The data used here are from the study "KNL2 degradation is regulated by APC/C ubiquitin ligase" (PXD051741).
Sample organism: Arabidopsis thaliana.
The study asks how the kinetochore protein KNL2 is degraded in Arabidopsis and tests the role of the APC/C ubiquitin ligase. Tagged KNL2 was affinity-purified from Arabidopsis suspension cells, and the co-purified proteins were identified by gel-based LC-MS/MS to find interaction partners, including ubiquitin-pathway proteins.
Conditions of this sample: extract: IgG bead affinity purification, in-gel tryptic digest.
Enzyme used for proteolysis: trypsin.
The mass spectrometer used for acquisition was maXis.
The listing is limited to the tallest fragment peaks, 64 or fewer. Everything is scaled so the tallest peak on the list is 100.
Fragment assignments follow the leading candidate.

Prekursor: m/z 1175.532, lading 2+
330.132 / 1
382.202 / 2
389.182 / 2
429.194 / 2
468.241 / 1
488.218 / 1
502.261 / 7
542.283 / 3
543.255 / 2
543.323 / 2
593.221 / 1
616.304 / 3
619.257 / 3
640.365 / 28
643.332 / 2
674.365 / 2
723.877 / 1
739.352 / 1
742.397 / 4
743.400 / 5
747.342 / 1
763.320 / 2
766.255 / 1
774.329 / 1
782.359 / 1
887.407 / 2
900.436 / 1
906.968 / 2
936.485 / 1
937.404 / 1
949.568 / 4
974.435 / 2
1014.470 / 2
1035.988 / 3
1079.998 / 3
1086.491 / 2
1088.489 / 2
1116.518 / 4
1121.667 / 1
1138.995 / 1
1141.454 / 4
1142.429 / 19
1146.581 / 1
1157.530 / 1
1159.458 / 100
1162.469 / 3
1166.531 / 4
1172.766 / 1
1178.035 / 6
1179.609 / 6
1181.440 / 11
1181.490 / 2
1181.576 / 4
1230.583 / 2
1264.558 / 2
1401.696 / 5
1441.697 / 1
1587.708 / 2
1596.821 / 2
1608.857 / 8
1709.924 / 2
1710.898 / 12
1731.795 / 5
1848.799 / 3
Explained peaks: 488.218 (b5), 502.261 (y4), 616.304 (y5), 619.257 (b6), 747.342 (y6), 1086.491 (b10), 1166.531 (p-H2O++), 1264.558 (y10), 1731.795 (y14), 1848.799 (b16)
Best candidate: GLGEMMPEQLWETTMNPETR (highly likely, 90%)
Chemical formula: C99H156N26O34S3 | Monoisotopic mass: 2349.0439 Da | Explained intensity: 10% | Bonds covered: 6 of 19 | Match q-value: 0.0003 | Neutral mass: 2349.049 Da | Residues the ladder does not order: G1-M5, P7-L10, W11-T14, P17-R20
Further peaks fit a co-eluting peptide: DVDVIVTPTTGMTAPVIPPDALK (2+, m/z 1175.63): 429.194 (b4), 542.283 (b5), 640.365 (y6), 742.397 (b7), 949.568 (y9), 1401.696 (b14), 1608.857 (y16), 1710.898 (b17)